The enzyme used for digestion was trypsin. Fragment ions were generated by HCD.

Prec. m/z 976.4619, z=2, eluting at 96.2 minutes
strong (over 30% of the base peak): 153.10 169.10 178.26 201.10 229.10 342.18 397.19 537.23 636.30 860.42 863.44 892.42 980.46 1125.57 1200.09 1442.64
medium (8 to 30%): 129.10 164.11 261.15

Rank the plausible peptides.
* PAPMISDDVYNIVM[+15.9949]ENK (confidence 0.99)

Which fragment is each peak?
| m/z | ion |
|---|---|
| 261.15 | y2 |
| 537.23 | y4 |
| 636.30 | y5 |
| 863.44 | y7 |
| 1125.57 | y9 |
| 1442.64 | y12 |
| 892.42 | y15++ |
| 169.10 | b2 |
| 397.19 | b4 |
| 129.10 | y1-H2O |
| 860.42 | y15-CH4SO++ |
| 201.10 | int PM-CO |
| 229.10 | int PM |
| 342.18 | int PMI |

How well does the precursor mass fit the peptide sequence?
The error is +1.3 ppm, given a calculated m/z of 976.4606.

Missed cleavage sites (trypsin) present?
Count: 0.

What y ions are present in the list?
y2, y4, y5, y7, y9, y12 and y15.

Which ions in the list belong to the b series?
b2 and b4.